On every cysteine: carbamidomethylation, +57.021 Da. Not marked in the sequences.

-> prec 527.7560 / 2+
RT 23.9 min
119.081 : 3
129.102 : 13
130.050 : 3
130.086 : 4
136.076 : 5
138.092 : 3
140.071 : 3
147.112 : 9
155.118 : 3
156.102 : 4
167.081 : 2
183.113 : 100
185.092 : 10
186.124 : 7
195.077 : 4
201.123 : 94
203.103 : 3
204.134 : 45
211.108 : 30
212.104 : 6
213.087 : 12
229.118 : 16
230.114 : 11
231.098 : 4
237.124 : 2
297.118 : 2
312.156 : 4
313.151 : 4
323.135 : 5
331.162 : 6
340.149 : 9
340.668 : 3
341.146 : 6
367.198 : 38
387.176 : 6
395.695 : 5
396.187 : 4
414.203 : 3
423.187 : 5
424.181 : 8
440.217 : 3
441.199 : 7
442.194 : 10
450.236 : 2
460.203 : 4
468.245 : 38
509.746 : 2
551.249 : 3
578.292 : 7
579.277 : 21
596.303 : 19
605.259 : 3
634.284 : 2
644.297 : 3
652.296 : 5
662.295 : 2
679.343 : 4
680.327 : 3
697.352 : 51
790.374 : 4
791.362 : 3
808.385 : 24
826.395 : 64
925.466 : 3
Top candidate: EVETQTYGK (prob. 0.99)
PTMs: none
Theoretical neutral mass: 1053.4979 Da
Matched intensity: 72%
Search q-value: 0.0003
Organism: Ramazzottius varieornatus
Neutral mass: 1053.497 Da
Order taken from the database: none
Matched peaks: y1-H2O at 129.10; y1-NH3 at 130.09; immonium Y at 136.08; y1 at 147.11; y2-H2O at 186.12; a2 at 201.12; internal ET-CO at 203.10; y2 at 204.13; b2-H2O at 211.11; internal TQ-H2O at 212.10; internal ET-H2O at 213.09; b2 at 229.12; internal TQ at 230.11; internal ET at 231.10; internal TQT-H2O at 313.15; internal TQT at 331.16; b3-H2O at 340.15; y6-NH3^2 at 340.67; y3 at 367.20; b4-H2O at 441.20; y4-H2O at 450.24; internal ETQT at 460.20; y4 at 468.25; y5-H2O at 578.29; y5-NH3 at 579.28; y5 at 596.30; y6-H2O at 679.34; y6-NH3 at 680.33; y6 at 697.35; y7-H2O at 808.39; y7 at 826.40; y8 at 925.47

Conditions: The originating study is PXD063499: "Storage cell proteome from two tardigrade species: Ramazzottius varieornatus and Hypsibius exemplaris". The study's record names Ramazzottius varieornatus and Hypsibius exemplaris. Storage cells from 100 starved adults per replicate isolated in HBSS, filtered (35 µm), processed with iST kit (lysis, trypsin digestion); nanoLC C18 120 min gradient, Orbitrap Exploris 480 with FAIMS (CV -45/-60), DDA HCD. Enzyme used for proteolysis: trypsin. Data were collected with HCD fragmentation on Orbitrap Exploris 480.